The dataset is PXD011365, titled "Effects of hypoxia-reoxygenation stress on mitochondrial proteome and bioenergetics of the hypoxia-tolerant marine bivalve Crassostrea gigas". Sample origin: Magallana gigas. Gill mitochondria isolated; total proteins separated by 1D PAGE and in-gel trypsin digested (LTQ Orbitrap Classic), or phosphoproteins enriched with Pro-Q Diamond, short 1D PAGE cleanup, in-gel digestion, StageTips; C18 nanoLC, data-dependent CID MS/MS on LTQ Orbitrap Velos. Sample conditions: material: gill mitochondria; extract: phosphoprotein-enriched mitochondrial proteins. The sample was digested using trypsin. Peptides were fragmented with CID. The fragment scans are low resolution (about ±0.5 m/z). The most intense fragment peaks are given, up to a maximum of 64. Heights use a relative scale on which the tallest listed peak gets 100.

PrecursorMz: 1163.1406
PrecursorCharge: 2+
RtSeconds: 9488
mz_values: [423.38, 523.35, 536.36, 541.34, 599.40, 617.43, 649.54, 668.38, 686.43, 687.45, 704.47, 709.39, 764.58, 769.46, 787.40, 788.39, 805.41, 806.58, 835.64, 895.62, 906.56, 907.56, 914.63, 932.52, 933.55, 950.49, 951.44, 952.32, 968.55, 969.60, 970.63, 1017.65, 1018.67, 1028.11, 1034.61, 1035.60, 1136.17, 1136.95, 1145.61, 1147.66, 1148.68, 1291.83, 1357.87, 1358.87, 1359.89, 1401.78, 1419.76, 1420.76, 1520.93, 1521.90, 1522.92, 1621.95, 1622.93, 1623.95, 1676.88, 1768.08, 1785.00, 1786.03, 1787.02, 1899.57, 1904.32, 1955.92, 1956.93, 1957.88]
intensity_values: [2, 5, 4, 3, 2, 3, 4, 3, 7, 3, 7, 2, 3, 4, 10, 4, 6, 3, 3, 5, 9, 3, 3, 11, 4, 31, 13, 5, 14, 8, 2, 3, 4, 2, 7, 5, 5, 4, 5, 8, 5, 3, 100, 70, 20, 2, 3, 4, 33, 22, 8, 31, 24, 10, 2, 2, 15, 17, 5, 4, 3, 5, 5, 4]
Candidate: SPSVGLYTYPILQAADILLYK [secure, 99%]
Mods: none
Elemental formula: C111H173N23O31
Order taken from the database: S1-L6, P10-I11, L19-K21
Ions assigned:
423.38,y3
523.35,b6-H2O
536.36,y4
541.34,b6
649.54,y5
686.43,b7-H2O
687.45,b7-H2O isotope
704.47,b7
764.58,y6
787.40,b8-H2O
805.41,b8
806.58,b8 isotope
835.64,y7
906.56,y8
907.56,y8 isotope
950.49,b9-H2O
951.44,b9-H2O isotope
968.55,b9
969.60,b9 isotope
1017.65,y9-NH3
1034.61,y9
1035.60,y9 isotope
1147.66,y10
1148.68,y10 isotope
1291.83,b12
1357.87,y12
1358.87,y12 isotope
1401.78,b13-H2O
1419.76,b13
1520.93,y13
1521.90,y13 isotope
1621.95,y14
1622.93,y14 isotope
1676.88,b16
1768.08,y15-NH3
1785.00,y15
1786.03,y15 isotope